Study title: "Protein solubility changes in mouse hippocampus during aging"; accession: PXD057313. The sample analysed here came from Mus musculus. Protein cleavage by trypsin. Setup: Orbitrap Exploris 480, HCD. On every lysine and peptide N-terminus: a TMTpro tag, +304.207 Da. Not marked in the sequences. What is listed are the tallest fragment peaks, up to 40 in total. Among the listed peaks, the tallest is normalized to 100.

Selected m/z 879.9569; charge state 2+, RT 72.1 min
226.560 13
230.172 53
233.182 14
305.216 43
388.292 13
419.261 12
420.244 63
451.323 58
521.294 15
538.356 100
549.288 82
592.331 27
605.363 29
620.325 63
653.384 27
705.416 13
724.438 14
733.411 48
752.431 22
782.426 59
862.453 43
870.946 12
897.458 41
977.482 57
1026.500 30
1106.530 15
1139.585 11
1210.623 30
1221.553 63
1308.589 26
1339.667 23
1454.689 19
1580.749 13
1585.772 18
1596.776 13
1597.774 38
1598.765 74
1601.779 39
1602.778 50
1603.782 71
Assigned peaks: 451.323 (y1); 538.356 (y2); 653.384 (y3); 782.426 (y4); 897.458 (y5); 1026.500 (y6); 1139.585 (y7); 1210.623 (y8); 1339.667 (y9); 420.244 (b1); 549.288 (b2); 620.325 (b3); 733.411 (b4); 862.453 (b5); 977.482 (b6); 1106.530 (b7); 1221.553 (b8); 1308.589 (b9); 521.294 (a2); 592.331 (a3); 705.416 (a4); 870.946 (prec-H2O++); 305.216 (tag ion)
Shortlist:
1. DEALEDEDSK - confident
Calculated mass: 1757.8816 Da; Source protein: Eukaryotic translation initiation factor 2 subunit 2 (Eif2s2, Q99L45); Protein's organism: Mus musculus